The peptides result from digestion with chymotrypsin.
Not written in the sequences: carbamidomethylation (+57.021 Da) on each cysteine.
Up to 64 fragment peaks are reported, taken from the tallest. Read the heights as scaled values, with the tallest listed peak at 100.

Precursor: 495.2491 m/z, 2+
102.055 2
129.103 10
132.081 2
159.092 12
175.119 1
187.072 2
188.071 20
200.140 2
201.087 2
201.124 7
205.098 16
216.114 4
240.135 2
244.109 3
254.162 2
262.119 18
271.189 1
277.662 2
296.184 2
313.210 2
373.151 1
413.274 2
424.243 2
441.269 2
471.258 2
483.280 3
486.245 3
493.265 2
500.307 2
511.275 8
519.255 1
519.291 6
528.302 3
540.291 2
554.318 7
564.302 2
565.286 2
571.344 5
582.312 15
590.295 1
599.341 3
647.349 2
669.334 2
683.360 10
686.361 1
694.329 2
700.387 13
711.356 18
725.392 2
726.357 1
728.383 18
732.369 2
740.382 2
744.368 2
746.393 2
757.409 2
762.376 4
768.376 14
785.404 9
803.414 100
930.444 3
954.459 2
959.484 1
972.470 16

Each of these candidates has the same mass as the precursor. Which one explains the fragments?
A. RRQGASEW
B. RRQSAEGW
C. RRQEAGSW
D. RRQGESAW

B, sequence RRQSAEGW.

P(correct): 0.99
Matched peaks: 102.055 Imm-E, 159.092 Imm-W, 205.098 y(1), 244.109 y(2)-H2O, 262.119 y(2), 296.184 b(2)-NH3, 313.210 b(2), 373.151 y(3)-H2O, 413.274 a(3), 424.243 b(3)-NH3, 441.269 b(3), 486.245 precursor-H2O^2, 500.307 a(4), 511.275 b(4)-NH3, 528.302 b(4), 571.344 a(5), 582.312 b(5)-NH3, 599.341 b(5), 700.387 a(6), 711.356 b(6)-NH3, 728.383 b(6), 757.409 a(7), 768.376 b(7)-NH3, 785.404 b(7)